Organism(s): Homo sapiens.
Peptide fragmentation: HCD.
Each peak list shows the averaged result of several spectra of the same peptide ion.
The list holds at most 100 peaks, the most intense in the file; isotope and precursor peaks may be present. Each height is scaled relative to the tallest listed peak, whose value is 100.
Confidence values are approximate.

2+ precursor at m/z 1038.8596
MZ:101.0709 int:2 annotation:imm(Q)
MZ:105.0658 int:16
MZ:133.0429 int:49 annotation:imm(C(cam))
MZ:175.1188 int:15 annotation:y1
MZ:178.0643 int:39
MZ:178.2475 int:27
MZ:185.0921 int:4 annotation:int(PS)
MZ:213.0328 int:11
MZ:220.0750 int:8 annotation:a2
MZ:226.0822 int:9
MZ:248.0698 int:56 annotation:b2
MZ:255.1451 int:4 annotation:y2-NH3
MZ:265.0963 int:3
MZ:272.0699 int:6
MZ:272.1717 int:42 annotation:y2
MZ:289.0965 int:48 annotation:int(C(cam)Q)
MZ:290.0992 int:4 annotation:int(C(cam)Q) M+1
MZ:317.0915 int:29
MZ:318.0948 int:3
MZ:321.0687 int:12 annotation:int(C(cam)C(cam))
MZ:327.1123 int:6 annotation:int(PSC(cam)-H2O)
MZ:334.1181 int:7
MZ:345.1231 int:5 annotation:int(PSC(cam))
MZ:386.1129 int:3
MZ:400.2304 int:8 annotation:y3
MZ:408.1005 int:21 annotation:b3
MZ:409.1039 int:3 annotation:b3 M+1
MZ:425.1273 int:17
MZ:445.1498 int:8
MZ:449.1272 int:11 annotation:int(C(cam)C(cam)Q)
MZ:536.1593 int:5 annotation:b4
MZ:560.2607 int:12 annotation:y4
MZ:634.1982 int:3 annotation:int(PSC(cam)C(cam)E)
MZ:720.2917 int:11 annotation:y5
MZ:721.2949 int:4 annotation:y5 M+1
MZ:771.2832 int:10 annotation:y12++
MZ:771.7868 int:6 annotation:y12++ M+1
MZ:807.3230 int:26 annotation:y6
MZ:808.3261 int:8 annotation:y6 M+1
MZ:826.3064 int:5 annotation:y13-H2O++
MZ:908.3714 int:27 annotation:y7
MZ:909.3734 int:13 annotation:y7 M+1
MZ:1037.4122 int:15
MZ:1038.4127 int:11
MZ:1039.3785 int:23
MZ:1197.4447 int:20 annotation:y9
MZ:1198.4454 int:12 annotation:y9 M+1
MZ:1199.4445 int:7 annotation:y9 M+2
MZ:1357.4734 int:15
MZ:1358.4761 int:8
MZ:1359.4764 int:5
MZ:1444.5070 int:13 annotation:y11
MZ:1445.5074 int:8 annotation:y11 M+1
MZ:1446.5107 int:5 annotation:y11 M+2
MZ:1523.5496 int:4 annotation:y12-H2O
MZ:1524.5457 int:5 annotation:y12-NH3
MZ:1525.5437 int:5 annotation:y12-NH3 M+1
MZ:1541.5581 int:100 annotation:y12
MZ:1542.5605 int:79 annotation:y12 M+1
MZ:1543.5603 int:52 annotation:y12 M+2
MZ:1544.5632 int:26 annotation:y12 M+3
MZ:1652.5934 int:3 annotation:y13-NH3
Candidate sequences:
#1 SC(cam)C(cam)QPSC(cam)C(cam)ETSC(cam)C(cam)QPR (firm)
PTMs: carbamidomethylation on C2, carbamidomethylation on C3, carbamidomethylation on C7, carbamidomethylation on C8, carbamidomethylation on C12 and carbamidomethylation on C13
Theoretical neutral mass: 2075.7046 Da
Share of listed intensity explained: 75%
From protein: Keratin-associated protein 1-5 (KRTAP1-5, Q9BYS1)
Protein positions: 23-38
Organism: Homo sapiens
Residues the ladder does not order: S1-C2, S6-C7, C8-E9